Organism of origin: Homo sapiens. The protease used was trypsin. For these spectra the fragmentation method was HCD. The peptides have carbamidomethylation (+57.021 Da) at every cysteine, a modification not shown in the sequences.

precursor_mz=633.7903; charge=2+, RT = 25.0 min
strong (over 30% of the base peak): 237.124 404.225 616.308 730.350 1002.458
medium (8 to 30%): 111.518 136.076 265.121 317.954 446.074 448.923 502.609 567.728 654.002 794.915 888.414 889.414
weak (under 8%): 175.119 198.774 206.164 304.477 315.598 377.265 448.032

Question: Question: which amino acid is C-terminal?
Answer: Arginine, symbol R.

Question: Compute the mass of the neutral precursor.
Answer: A neutral mass of 1265.566 Da follows from (m/z − 1.00728) × 2.

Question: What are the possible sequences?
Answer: {"TYNGTNPDAASR": "99%"}

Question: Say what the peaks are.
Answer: Y immonium = 136.076 | y1 = 175.119 | a2 = 237.124 | b2 = 265.121 | y4 = 404.225 | y6 = 616.308 | y7 = 730.350 | y9 = 888.414 | y9+i = 889.414 | y10 = 1002.458

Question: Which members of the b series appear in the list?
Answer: b2.

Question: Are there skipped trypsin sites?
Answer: Zero.

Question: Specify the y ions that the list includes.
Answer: y1, y4, y6, y7, y9 and y10.